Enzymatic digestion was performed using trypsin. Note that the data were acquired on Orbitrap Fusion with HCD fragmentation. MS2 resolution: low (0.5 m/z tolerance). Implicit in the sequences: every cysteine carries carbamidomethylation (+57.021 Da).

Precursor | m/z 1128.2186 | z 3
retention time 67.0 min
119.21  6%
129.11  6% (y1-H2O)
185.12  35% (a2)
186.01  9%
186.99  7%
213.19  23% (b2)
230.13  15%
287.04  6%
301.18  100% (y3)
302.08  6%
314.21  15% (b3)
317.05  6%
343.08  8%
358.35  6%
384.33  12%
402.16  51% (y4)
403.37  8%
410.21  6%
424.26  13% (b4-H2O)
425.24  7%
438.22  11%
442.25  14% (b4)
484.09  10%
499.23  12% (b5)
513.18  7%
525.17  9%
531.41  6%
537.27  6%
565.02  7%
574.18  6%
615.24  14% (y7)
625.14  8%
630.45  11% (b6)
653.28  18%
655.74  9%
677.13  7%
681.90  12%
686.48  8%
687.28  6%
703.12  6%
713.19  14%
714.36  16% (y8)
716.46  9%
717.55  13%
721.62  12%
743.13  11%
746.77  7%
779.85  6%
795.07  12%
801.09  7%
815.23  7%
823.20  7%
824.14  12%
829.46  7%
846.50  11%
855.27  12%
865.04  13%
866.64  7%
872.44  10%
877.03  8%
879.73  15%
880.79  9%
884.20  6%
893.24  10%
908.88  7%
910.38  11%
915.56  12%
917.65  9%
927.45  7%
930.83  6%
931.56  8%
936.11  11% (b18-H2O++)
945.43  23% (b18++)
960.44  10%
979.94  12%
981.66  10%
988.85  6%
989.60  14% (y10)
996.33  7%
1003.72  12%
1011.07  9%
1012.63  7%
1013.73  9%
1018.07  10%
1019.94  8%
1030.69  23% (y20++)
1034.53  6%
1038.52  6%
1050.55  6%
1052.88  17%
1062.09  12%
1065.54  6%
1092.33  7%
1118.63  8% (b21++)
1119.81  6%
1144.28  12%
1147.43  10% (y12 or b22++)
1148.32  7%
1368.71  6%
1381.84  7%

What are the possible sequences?
1) VITQGMTGETGTFHTQQALAYGTQM[Oxidation]VGGVTPGK (firm, 99%)

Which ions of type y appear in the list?
y3, y4, y7, y8, y10 and y20.

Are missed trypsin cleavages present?
No site was missed.

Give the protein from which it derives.
Succinate--CoA ligase subunit alpha (sucD, A0ABU5LLZ6, Sphingomonas sanguinis), residues 11 to 43; number of other genes with the same peptide: 1.